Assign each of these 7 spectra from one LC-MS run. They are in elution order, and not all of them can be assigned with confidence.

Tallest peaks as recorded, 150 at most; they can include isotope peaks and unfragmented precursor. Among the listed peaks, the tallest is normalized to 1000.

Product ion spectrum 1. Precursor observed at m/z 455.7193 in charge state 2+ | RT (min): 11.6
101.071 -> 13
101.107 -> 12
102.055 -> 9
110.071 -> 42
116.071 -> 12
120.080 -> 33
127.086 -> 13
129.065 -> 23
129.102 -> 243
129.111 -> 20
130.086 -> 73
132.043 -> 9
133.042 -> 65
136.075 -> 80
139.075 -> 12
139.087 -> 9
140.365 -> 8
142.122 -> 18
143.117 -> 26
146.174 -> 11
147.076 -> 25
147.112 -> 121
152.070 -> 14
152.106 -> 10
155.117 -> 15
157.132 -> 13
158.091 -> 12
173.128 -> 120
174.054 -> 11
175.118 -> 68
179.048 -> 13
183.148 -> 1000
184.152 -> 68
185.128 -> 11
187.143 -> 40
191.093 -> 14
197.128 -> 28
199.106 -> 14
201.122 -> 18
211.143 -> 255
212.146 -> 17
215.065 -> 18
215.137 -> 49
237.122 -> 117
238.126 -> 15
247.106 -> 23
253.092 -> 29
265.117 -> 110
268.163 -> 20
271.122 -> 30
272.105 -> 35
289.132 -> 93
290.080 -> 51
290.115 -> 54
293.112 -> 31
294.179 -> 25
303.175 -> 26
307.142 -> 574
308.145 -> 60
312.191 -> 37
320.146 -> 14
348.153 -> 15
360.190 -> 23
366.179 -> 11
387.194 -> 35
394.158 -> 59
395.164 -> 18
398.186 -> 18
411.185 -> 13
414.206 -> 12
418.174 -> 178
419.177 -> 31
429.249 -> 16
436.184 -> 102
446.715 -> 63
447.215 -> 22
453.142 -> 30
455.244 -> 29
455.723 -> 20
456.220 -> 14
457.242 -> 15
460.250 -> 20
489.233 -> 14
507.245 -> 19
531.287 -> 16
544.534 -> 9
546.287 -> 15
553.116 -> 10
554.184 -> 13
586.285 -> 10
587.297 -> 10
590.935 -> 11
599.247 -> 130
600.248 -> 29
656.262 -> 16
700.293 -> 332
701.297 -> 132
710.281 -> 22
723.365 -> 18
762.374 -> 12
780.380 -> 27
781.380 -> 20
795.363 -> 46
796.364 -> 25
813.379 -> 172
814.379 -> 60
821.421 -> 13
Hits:
- PLTYEC[+57.0215]K [confident]
Monoisotopic mass: 909.4266 Da; Explained intensity: 79%; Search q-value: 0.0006; Residues the ladder does not order: none
Assigned peaks:
101.11 → immonium K
102.06 → immonium E
129.10 → y1-H2O
130.09 → y1-NH3
133.04 → immonium C(cam)
136.08 → immonium Y
147.11 → y1
183.15 → a2
184.15 → a2 13C
187.14 → LT-CO internal
197.13 → LT-H2O internal
211.14 → b2
212.15 → b2 13C
215.14 → LT internal
237.12 → TY-CO internal
238.13 → TY-CO internal 13C
247.11 → TY-H2O internal
265.12 → TY internal
289.13 → y2-H2O
290.08 → EC[+57.0215] internal
290.12 → y2-NH3
293.11 → YE internal
294.18 → b3-H2O
307.14 → y2
308.15 → y2 13C
312.19 → b3
394.16 → TYE internal
395.16 → TYE internal 13C
398.19 → y6-H2O++
418.17 → y3-H2O
419.18 → y3-H2O 13C
436.18 → y3
446.72 → precursor-H2O++
447.22 → precursor-H2O++ 13C
453.14 → YEC[+57.0215] internal
507.25 → LTYE internal
586.29 → b5-H2O
599.25 → y4
600.25 → y4 13C
700.29 → y5
701.30 → y5 13C
795.36 → y6-H2O
796.36 → y6-H2O 13C
813.38 → y6
814.38 → y6 13C

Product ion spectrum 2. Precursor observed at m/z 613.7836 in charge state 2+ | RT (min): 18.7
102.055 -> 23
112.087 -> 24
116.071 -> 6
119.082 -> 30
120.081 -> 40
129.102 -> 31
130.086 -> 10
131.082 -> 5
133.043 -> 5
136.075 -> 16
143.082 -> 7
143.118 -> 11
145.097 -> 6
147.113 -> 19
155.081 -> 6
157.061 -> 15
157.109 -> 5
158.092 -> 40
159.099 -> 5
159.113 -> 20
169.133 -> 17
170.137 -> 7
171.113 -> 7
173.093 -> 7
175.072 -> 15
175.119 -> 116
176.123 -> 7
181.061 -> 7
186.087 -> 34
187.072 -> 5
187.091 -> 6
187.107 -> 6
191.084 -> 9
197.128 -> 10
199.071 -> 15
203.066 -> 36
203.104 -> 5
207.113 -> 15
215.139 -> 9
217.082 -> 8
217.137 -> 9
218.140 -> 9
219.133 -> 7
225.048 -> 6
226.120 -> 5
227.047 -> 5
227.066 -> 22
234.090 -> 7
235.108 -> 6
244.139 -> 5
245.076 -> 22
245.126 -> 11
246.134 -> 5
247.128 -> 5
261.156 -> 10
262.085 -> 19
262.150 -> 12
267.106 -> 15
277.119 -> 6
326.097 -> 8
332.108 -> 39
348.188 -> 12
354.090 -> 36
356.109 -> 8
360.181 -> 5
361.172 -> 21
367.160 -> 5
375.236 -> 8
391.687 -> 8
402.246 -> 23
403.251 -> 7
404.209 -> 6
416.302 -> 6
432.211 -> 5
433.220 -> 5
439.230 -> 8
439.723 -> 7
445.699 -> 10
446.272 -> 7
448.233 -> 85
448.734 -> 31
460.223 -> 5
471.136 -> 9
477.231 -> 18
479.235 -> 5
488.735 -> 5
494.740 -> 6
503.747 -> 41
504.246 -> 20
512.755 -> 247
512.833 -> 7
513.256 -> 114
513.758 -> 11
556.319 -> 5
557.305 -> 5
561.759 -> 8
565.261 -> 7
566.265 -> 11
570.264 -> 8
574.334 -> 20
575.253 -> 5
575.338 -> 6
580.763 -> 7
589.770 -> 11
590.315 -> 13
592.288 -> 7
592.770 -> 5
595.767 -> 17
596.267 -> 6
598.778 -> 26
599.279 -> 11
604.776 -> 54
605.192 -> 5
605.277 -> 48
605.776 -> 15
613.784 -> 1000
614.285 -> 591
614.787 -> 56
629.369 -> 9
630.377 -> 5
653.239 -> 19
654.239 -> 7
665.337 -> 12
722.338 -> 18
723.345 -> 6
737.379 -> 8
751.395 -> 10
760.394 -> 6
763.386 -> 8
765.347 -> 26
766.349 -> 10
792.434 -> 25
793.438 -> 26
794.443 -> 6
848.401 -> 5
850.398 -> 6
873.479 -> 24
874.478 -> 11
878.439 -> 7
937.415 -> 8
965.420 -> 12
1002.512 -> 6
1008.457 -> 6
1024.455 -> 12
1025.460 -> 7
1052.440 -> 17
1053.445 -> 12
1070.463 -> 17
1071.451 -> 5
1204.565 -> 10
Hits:
- SDEIGEQALSR plus a sodium ion in place of a proton (+21.982 Da), site not determined [probable]
Assigned peaks:
102.06 → immonium E
112.09 → immonium R-NH3
157.11 → y1-H2O
158.09 → y1-NH3
175.12 → y1
176.12 → y1 13C
225.05 → b2
244.14 → y2-H2O
245.13 → y2-NH3
262.15 → y2
326.10 → a3
354.09 → b3
375.24 → y3
446.27 → y4
556.32 → y5-H2O
557.31 → y5-NH3
561.76 → y10-NH3++
570.26 → y10++
574.33 → y5
575.34 → y5 13C
604.78 → precursor-H2O++
605.28 → precursor-H2O++ 13C
605.78 → precursor-H2O++ 13C2
613.78 → precursor++
614.29 → precursor++ 13C
614.79 → precursor++ 13C2
653.24 → b6
654.24 → b6 13C
760.39 → y7
873.48 → y8
874.48 → y8 13C
965.42 → b9
1002.51 → y9
1024.46 → a10
1025.46 → a10 13C
1052.44 → b10
1053.45 → b10 13C

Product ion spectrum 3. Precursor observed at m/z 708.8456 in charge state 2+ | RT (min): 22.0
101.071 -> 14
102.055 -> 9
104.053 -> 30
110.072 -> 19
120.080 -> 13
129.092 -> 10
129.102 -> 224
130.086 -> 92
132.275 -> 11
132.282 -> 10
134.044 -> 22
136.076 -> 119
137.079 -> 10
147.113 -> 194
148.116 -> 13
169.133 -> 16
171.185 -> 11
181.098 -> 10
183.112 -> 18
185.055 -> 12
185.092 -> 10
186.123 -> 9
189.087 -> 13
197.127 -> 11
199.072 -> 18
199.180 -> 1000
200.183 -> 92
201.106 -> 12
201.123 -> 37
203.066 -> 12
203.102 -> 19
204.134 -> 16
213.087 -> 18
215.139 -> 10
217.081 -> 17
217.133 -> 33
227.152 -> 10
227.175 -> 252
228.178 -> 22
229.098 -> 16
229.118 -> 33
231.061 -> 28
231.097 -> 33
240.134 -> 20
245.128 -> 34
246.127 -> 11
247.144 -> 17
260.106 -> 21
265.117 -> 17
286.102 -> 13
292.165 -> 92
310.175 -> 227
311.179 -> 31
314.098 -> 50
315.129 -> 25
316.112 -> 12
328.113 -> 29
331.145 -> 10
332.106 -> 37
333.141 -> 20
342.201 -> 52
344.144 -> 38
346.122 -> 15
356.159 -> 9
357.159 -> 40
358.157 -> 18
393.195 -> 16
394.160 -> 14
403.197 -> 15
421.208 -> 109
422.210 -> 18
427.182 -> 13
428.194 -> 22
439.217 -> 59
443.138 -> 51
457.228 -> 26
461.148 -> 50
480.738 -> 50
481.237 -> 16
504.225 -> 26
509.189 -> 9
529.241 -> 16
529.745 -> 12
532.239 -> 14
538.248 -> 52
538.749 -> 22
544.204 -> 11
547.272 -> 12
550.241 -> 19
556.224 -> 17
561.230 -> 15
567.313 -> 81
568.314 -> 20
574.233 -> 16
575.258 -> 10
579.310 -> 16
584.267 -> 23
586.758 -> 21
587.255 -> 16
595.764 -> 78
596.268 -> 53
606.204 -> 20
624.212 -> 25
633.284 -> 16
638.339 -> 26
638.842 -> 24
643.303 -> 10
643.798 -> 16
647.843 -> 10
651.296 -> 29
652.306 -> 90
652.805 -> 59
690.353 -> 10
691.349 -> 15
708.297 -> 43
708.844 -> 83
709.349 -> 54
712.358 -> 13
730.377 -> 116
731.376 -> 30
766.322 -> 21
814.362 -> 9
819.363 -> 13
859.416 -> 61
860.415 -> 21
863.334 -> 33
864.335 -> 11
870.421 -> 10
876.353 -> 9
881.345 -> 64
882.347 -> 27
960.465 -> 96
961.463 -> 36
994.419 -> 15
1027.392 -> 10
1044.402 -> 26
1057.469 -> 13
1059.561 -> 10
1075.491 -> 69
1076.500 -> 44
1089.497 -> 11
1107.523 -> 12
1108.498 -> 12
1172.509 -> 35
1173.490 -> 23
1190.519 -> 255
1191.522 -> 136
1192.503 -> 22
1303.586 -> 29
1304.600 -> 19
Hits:
- LLDDTEYKEYK [confident]
Monoisotopic mass: 1415.6820 Da; Explained intensity: 77%; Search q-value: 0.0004; Residues the ladder does not order: none
Assigned peaks:
102.06 → immonium E
129.10 → y1-H2O
130.09 → y1-NH3
136.08 → immonium Y
137.08 → immonium Y 13C
147.11 → y1
148.12 → y1 13C
189.09 → DT-CO internal
199.07 → DT-H2O internal
199.18 → a2
200.18 → a2 13C
201.12 → LD-CO internal
203.07 → DD-CO internal
203.10 → TE-CO internal
213.09 → TE-H2O internal
217.08 → DT internal
227.18 → b2
228.18 → b2 13C
229.12 → LD internal
231.06 → DD internal
231.10 → TE internal
292.17 → y2-H2O
310.18 → y2
311.18 → y2 13C
314.10 → DDT-H2O internal
328.11 → DTE-H2O internal
332.11 → DDT internal
342.20 → b3
344.14 → LDD internal
346.12 → DTE internal
394.16 → TEY internal
421.21 → y3-H2O
422.21 → y3-H2O 13C
439.22 → y3
457.23 → b4
461.15 → DDTE internal
480.74 → y7++
481.24 → y7++ 13C
509.19 → DTEY internal
529.24 → y8-H2O++
529.75 → y8-H2O++ 13C
538.25 → y8++
538.75 → y8++ 13C
567.31 → y4
568.31 → y4 13C
584.27 → YKEY internal
586.76 → y9-H2O++
587.26 → y9-H2O++ 13C
595.76 → y9++
596.27 → y9++ 13C
643.30 → y10-H2O++
643.80 → y10-NH3++
652.31 → y10++
652.81 → y10++ 13C
708.84 → precursor++
709.35 → precursor++ 13C
712.36 → y5-H2O
730.38 → y5
731.38 → y5 13C
859.42 → y6
860.42 → y6 13C
960.47 → y7
961.46 → y7 13C
1075.49 → y8
1076.50 → y8 13C
1107.52 → b9
1172.51 → y9-H2O
1173.49 → y9-NH3
1190.52 → y9
1191.52 → y9 13C

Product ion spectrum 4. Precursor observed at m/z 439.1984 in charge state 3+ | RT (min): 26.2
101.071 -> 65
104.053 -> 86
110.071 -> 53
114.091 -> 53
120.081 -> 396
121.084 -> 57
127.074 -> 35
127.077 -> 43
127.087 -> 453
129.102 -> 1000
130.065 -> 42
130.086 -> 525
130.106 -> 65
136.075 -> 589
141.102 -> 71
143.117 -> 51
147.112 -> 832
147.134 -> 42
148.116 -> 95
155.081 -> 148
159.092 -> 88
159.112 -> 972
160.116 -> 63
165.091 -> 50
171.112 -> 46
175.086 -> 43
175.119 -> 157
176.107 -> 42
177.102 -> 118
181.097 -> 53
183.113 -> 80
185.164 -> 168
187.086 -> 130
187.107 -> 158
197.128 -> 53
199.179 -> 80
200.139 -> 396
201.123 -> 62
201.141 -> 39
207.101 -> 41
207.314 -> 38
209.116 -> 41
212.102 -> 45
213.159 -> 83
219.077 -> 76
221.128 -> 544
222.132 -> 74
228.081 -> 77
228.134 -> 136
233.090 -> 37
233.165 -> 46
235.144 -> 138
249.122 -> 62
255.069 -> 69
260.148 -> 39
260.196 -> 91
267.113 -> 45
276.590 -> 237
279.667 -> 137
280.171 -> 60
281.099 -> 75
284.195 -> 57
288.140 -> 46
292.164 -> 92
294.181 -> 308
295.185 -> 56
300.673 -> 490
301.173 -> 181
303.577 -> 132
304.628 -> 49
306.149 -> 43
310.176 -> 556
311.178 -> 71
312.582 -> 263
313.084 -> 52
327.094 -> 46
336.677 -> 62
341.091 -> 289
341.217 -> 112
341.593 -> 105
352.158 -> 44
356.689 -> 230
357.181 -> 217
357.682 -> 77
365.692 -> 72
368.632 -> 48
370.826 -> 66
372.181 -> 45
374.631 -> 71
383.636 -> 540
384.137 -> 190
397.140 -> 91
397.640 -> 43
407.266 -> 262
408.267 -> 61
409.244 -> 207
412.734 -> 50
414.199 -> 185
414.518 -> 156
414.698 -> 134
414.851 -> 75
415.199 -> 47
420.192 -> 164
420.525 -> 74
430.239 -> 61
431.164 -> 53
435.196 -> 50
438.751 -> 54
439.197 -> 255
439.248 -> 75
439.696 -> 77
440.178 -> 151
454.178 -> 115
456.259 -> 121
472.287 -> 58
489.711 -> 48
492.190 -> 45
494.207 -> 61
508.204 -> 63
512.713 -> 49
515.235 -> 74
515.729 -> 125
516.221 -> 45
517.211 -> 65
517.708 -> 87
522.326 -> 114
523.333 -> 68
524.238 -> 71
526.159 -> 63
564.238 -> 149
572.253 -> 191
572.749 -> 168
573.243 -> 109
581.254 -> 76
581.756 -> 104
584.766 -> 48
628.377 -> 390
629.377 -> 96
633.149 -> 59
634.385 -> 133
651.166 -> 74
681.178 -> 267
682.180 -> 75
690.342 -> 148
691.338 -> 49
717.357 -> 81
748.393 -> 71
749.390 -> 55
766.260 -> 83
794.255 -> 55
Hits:
- GPNSDDGILVYK + a calcium ion in place of two protons (+37.947 Da) (site open) [probable]
Assigned peaks:
127.09 → a2
129.10 → y1-H2O
130.09 → y1-NH3
130.11 → y1-H2O 13C
136.08 → immonium Y
147.11 → y1
148.12 → y1 13C
155.08 → b2
284.20 → GIL internal
292.16 → y2-H2O
310.18 → y2
311.18 → y2 13C
409.24 → y3
420.19 → y11+++
420.53 → y11+++ 13C
439.20 → precursor+++
515.24 → y9-H2O++
515.73 → y9-NH3++
522.33 → y4
523.33 → y4 13C
524.24 → y9++
572.25 → y10-H2O++
572.75 → y10-H2O++ 13C
581.25 → y10++
581.76 → y10++ 13C
681.18 → b7
682.18 → b7 13C
794.26 → b8

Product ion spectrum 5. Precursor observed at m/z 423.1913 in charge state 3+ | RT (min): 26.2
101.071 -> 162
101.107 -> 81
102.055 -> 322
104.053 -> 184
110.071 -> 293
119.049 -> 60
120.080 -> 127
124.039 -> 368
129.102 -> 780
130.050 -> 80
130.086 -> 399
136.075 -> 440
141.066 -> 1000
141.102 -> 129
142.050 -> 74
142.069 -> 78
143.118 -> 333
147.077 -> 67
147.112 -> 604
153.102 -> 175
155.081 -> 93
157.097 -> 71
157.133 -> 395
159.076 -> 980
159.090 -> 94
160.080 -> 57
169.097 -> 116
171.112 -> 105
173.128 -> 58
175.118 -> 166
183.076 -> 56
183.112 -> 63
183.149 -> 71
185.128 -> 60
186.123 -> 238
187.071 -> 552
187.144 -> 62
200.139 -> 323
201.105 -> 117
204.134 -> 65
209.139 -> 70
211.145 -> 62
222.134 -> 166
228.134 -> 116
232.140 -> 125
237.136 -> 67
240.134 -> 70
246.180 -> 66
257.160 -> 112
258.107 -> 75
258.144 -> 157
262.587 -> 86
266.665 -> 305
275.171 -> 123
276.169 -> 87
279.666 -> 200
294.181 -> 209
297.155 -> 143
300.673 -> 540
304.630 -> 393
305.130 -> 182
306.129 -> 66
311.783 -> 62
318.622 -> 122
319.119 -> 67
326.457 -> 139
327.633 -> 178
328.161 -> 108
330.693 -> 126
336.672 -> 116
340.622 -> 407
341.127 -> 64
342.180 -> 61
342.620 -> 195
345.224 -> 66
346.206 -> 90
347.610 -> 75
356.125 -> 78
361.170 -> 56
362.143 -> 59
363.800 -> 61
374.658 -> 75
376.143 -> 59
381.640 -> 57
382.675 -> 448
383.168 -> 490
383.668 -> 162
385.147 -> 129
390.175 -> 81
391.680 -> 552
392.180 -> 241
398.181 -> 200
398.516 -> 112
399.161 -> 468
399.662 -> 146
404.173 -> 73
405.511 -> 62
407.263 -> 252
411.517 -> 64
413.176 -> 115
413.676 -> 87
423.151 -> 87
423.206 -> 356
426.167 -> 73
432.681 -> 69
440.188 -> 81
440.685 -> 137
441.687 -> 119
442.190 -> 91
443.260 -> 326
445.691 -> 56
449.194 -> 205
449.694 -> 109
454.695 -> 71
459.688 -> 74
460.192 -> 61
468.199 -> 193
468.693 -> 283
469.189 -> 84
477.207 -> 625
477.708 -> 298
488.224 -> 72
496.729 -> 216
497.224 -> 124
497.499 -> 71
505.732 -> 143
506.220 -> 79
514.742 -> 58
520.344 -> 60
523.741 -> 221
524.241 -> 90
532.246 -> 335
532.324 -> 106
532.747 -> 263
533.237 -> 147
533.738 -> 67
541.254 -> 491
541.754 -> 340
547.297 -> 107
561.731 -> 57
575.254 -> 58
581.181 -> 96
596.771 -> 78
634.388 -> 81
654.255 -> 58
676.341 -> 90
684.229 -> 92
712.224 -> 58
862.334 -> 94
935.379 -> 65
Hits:
- GEAIDGMIPAQK and a calcium ion in place of two protons (+37.947 Da), position not fixed by the fragments [probable]
Assigned peaks:
101.07 → immonium Q
101.11 → immonium K
102.06 → immonium E
104.05 → immonium M
129.10 → y1-H2O
130.09 → y1-NH3
147.11 → y1
159.08 → a2
160.08 → a2 13C
187.07 → b2
222.13 → y4++
257.16 → y2-H2O
258.11 → b3
258.14 → y2-NH3
275.17 → y2
297.16 → PAQ internal
346.21 → y3
361.17 → y10+++
440.19 → y8-H2O++
440.69 → y8-NH3++
443.26 → y4
449.19 → y8++
449.69 → y8++ 13C
496.73 → y9-H2O++
497.22 → y9-NH3++
505.73 → y9++
532.25 → y10-H2O++
532.75 → y10-H2O++ 13C
541.25 → y10++
541.75 → y10++ 13C
581.18 → b6
596.77 → y11-H2O++
684.23 → a7
712.22 → b7

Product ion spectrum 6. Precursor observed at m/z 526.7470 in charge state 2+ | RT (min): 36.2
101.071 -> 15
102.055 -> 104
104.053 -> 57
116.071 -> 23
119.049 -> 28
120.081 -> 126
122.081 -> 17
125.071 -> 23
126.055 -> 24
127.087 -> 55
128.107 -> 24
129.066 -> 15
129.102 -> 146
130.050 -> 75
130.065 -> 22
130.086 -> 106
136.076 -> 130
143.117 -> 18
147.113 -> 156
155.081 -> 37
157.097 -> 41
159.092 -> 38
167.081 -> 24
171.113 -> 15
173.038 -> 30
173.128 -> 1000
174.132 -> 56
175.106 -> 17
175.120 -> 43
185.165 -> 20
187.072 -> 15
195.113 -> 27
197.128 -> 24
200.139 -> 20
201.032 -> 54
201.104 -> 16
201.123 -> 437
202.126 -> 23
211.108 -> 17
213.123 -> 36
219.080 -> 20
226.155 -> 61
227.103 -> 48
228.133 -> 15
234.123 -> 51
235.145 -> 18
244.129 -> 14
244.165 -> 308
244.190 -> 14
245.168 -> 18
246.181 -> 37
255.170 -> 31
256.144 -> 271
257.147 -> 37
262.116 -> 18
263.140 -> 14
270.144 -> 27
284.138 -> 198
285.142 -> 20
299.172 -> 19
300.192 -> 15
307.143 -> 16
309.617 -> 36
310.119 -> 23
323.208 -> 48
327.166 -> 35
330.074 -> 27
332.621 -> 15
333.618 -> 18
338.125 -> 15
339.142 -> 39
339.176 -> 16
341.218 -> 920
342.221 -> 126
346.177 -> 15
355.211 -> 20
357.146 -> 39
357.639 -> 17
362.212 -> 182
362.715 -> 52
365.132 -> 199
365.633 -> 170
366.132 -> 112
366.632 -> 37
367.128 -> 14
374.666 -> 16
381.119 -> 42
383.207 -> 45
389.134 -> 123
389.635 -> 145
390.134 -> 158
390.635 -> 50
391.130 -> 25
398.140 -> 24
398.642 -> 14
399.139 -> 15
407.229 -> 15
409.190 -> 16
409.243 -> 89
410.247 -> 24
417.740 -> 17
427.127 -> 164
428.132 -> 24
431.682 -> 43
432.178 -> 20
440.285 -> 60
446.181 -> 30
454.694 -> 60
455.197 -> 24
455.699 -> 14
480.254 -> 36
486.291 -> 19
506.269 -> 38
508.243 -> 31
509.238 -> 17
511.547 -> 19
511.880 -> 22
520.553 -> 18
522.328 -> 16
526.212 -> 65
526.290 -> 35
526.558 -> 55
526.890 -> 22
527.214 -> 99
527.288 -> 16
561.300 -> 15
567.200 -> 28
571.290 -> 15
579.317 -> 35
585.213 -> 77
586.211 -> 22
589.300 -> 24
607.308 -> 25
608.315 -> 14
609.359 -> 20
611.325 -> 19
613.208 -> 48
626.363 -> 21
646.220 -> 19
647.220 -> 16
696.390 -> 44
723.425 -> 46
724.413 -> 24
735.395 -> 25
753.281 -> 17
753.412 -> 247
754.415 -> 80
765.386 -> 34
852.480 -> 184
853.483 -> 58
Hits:
- C[+39.9949]GEPWVPPK [likely]
Assigned peaks:
102.06 → immonium E
129.10 → y1-H2O
130.09 → y1-NH3
147.11 → y1
159.09 → immonium W
173.04 → a2
201.03 → b2
226.16 → y2-H2O
244.17 → y2
245.17 → y2 13C
323.21 → y3-H2O
330.07 → b3
341.22 → y3
342.22 → y3 13C
362.21 → y6++
362.72 → y6++ 13C
383.21 → PWV internal
427.13 → b4
428.13 → b4 13C
440.29 → y4
585.21 → a5
586.21 → a5 13C
613.21 → b5
626.36 → y5
723.43 → y6

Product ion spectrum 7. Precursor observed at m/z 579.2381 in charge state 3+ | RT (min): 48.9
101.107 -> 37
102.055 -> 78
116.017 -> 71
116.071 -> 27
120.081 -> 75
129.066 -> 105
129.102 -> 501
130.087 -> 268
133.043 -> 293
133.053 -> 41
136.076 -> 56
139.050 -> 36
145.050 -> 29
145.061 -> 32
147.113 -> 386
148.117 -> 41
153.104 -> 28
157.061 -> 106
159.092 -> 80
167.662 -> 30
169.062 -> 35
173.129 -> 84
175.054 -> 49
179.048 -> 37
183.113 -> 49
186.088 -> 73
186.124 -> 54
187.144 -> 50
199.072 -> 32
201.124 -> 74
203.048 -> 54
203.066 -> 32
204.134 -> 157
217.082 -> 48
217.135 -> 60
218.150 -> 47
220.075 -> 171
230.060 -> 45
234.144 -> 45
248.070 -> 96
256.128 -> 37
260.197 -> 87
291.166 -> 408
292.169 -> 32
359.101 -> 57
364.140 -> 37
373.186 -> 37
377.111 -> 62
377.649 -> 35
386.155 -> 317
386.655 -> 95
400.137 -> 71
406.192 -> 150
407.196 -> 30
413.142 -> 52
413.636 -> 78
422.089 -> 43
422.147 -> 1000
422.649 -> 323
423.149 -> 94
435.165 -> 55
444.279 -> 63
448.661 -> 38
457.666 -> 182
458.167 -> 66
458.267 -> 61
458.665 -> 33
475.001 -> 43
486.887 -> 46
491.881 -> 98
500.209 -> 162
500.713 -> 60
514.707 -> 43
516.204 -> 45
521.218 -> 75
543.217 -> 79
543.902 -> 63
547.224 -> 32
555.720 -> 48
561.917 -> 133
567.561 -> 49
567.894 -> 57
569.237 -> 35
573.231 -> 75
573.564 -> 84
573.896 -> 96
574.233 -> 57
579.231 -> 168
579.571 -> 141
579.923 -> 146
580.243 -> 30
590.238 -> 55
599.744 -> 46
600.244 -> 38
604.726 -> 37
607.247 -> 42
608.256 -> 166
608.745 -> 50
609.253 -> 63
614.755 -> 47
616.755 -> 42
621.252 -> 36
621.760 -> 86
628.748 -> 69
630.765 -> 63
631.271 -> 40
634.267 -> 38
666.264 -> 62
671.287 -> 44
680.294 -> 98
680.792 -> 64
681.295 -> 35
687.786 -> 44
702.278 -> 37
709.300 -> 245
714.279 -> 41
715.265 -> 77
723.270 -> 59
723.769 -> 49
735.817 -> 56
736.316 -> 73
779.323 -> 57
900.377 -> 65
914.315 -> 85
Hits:
- C[+57.0215]SEVTLDAITSDDSGK with a calcium ion in place of two protons (+37.947 Da); the site is not settled [probable]
Assigned peaks:
101.11 → immonium K
102.06 → immonium E
129.10 → y1-H2O
130.09 → y1-NH3
133.04 → a1
147.11 → y1
148.12 → y1 13C
186.12 → y2-H2O
204.13 → y2
220.08 → a2
230.06 → b2-H2O
248.07 → b2
291.17 → y3
292.17 → y3 13C
359.10 → b3-H2O
377.11 → b3
406.19 → y4
407.20 → y4 13C
521.22 → y5
573.23 → precursor-H2O+++
573.56 → precursor-H2O+++ 13C
573.90 → precursor-H2O+++ 13C2
574.23 → precursor-H2O+++ 13C3
590.24 → y6-H2O
608.26 → y6
621.76 → y12-H2O++
630.77 → y12++
631.27 → y12++ 13C
671.29 → y13-H2O++
680.29 → y13++
680.79 → y13++ 13C
681.30 → y13++ 13C2
709.30 → y7
735.82 → y14-H2O++
736.32 → y14-NH3++
779.32 → y15-H2O++
914.32 → b8

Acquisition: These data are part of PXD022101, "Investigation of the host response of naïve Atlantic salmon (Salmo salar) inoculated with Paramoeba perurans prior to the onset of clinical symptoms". The sample analysed here came from Salmo salar. Conditions of this sample: material: blood serum. Enzyme: trypsin. MS2 spectra: HCD, acquired on Q Exactive.